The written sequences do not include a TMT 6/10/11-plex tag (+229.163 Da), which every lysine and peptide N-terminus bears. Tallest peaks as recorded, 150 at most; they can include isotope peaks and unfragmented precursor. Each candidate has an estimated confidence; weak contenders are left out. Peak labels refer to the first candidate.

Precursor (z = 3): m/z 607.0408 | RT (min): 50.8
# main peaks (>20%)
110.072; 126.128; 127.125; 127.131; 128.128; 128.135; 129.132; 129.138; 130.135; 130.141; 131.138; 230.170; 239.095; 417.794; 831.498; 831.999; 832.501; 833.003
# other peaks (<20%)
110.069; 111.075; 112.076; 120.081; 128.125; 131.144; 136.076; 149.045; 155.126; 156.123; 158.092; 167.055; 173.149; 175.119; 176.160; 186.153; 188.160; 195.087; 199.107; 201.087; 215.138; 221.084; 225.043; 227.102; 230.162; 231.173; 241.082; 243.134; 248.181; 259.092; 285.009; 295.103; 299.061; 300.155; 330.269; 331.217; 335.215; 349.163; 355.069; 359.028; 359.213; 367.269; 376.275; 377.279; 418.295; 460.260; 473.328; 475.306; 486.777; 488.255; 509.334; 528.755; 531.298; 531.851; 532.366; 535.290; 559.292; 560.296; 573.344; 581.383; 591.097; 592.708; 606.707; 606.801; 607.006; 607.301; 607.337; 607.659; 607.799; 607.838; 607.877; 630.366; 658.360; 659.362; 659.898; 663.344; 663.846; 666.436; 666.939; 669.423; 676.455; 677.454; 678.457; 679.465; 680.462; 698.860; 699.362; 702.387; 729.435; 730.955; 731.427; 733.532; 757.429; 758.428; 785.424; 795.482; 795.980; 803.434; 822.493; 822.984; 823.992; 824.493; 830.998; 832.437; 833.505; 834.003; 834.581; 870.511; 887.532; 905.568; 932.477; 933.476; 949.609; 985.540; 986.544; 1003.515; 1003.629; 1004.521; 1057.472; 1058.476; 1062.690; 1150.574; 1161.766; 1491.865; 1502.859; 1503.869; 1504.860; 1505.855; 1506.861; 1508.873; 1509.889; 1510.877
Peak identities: 376.275 [y1] | 733.532 [y2] | 367.269 [y2++] | 834.581 [y3] | 417.794 [y3++] | 949.609 [y4] | 475.306 [y4++] | 1062.690 [y5] | 531.851 [y5++] | 1161.766 [y6] | 581.383 [y6++] | 666.436 [y8++] | 730.955 [y9++] | 359.213 [b1] | 488.255 [b2] | 559.292 [b3] | 658.360 [b4] | 757.429 [b5] | 870.511 [b6] | 985.540 [b7] | 331.217 [a1] | 460.260 [a2] | 531.298 [a3] | 630.366 [a4] | 729.435 [a5] | 300.155 [EAV internal] | 230.170 [whole tag] | 126.128 [tag reporter] | 127.125 [tag reporter] | 127.131 [tag reporter] | 128.125 [tag reporter] | 128.128 [tag reporter] | 128.135 [tag reporter] | 129.132 [tag reporter] | 129.138 [tag reporter] | 130.135 [tag reporter] | 130.141 [tag reporter] | 131.138 [tag reporter] | 131.144 [tag reporter] | 231.173 [whole tag iso1] | 377.279 [y1 iso1] | 418.295 [y3++ iso1] | 560.296 [b3 iso1] | 659.362 [b4 iso1] | 666.939 [y8++ iso1] | 758.428 [b5 iso1] | 986.544 [b7 iso1]
Hits:
1. EEAVVLDTKK, confident
Molecular formula: C73[13C]12H146N15[15N]3O24; Calculated monoisotopic mass: 1818.1071 Da; Error: -3.6 ppm; Cleavages seen: 9 of 9; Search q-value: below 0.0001; Protein's organism: Equus caballus

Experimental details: The sample derives from Equus caballus. Snap-frozen gluteal muscle in RIPA buffer; FASP trypsin digest; C18 desalting; TMT10 labelling, pooled; OFFGEL fractionation into 12 fractions; EASY-nLC 1200 C18 nano-LC; Q Exactive HF-X, top 20 HCD. Proteins were subjected to digestion with trypsin.